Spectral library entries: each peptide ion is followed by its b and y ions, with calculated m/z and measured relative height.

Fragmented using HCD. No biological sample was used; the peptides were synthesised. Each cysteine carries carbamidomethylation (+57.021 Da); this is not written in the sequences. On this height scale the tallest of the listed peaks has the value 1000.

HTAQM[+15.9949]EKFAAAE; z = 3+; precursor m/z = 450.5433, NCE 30
<pre>
148.060 ... 1000 y1
219.098 ... 207 y2
239.114 ... 139 b2
310.151 ... 25 b3
421.695 ... 26 b7++
438.210 ... 84 b4
495.229 ... 62 b8++
508.240 ... 58 y5
530.748 ... 141 b9++
566.266 ... 90 b10++
585.245 ... 53 b5
714.288 ... 162 b6
842.383 ... 47 b7
</pre>

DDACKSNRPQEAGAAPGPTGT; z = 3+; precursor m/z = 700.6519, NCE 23
<pre>
120.066 ... 31 y1
177.087 ... 36 y2
302.098 ... 7 b3
375.187 ... 75 y4
432.209 ... 9 y5
462.129 ... 10 b4
529.262 ... 465 y6
651.281 ... 18 b11++
671.336 ... 28 y8
686.799 ... 12 b12++
715.310 ... 11 b13++
750.828 ... 94 b14++
786.347 ... 1000 b15++
834.873 ... 29 b16++
863.384 ... 301 b17++
962.434 ... 112 b19++
990.945 ... 24 b20++
</pre>

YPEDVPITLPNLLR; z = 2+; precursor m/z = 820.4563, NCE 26
<pre>
175.119 ... 27 y1
261.123 ... 59 b2
390.166 ... 40 b3
505.193 ... 155 b4
518.829 ... 36 y9++
604.261 ... 341 b5
612.383 ... 107 y5
725.467 ... 45 y6
738.925 ... 115 y13++
814.398 ... 20 b7
826.515 ... 54 y7
915.446 ... 11 b8
939.599 ... 16 y8
1028.530 ... 31 b9
1036.651 ... 1000 y9
1135.720 ... 68 y10
1250.747 ... 50 y11
1379.789 ... 53 y12
</pre>

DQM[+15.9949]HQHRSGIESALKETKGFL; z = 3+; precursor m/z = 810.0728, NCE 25
<pre>
132.102 ... 190 y1
244.093 ... 320 b2
279.170 ... 464 y2
464.287 ... 838 y4
475.206 ... 460 b7++
565.334 ... 469 y5
603.775 ... 1000 b10++
656.246 ... 286 b5
668.297 ... 952 b11++
694.377 ... 524 y6
747.331 ... 914 b13++
803.873 ... 944 b14++
818.457 ... 607 y15++
822.472 ... 489 y7
867.921 ... 687 b15++
886.986 ... 739 y16++
932.442 ... 478 b16++
935.556 ... 367 y8
951.016 ... 295 y17++
982.966 ... 384 b17++
1019.545 ... 646 y18++
1093.063 ... 360 y19++
1093.625 ... 451 y10
</pre>

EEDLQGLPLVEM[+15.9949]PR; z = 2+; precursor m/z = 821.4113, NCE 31
<pre>
175.119 ... 7 y1
259.092 ... 30 b2
272.172 ... 49 y2
374.119 ... 149 b3
419.207 ... 49 y3
429.231 ... 23 y7++
485.773 ... 4 y8++
487.203 ... 38 b4
548.250 ... 77 y4
615.262 ... 22 b5
647.318 ... 62 y5
672.284 ... 66 b6
760.402 ... 28 y6
785.368 ... 39 b7
857.455 ... 1000 y7
970.539 ... 63 y8
1027.560 ... 330 y9
1155.619 ... 110 y10
1268.703 ... 13 y11
1383.730 ... 10 y12
</pre>

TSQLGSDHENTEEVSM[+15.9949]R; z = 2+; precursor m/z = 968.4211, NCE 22
<pre>
409.186 ... 733 y3
430.230 ... 325 b4
508.255 ... 409 y4
637.297 ... 307 y5
689.310 ... 364 b7
725.299 ... 288 y12++
753.810 ... 458 y13++
810.352 ... 1000 y14++
826.369 ... 276 b8
874.381 ... 945 y15++
955.412 ... 655 b9
981.431 ... 370 y8
1069.454 ... 245 b10
1110.473 ... 204 y9
1247.532 ... 672 y10
1299.545 ... 266 b12
1362.559 ... 270 y11
1506.613 ... 447 y13
1527.656 ... 505 b14
</pre>

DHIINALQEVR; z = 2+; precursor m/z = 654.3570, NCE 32
<pre>
175.119 ... 62 y1
253.093 ... 1000 b2
274.187 ... 94 y2
366.177 ... 453 b3
403.230 ... 23 y3
479.261 ... 53 b4
531.289 ... 35 y4
593.304 ... 24 b5
596.844 ... 36 y10++
644.373 ... 64 y5
664.341 ... 33 b6
715.410 ... 92 y6
777.425 ... 10 b7
829.453 ... 318 y7
905.484 ... 4 b8
942.537 ... 526 y8
1034.526 ... 5 b9
1055.621 ... 280 y9
1133.595 ... 4 b10
</pre>

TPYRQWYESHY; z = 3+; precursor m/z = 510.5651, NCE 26
<pre>
182.081 ... 1000 y1
199.108 ... 91 b2
259.640 ... 21 b4++
319.140 ... 57 y2
323.669 ... 50 b5++
349.643 ... 42 y5++
406.172 ... 67 y3
416.709 ... 73 b6++
442.682 ... 27 y6++
498.240 ... 45 b7++
535.215 ... 159 y4
562.762 ... 27 b8++
584.762 ... 122 y8++
646.331 ... 56 b5
666.294 ... 908 y9++
674.807 ... 61 b10++
698.278 ... 194 y5
714.820 ... 995 y10++
832.410 ... 58 b6
884.357 ... 41 y6
</pre>

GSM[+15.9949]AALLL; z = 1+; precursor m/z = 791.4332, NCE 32
<pre>
245.186 ... 150 y2
292.096 ... 444 b3
363.133 ... 627 b4
434.170 ... 1000 b5
547.254 ... 805 b6
660.339 ... 251 b7
</pre>

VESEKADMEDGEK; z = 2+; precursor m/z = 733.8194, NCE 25
<pre>
147.113 ... 101 y1
229.118 ... 228 b2
316.150 ... 72 b3
333.177 ... 271 y3
445.193 ... 92 b4
448.204 ... 77 y4
511.727 ... 39 y9++
573.288 ... 68 b5
576.248 ... 35 y10++
577.246 ... 38 y5
619.764 ... 1000 y11++
644.325 ... 85 b6
684.285 ... 262 y12++
708.287 ... 179 y6
759.352 ... 101 b7
823.314 ... 164 y7
894.351 ... 438 y8
1019.435 ... 57 b9
1022.446 ... 193 y9
1134.462 ... 190 b10
1151.489 ... 30 y10
1238.521 ... 204 y11
1320.526 ... 109 b12
</pre>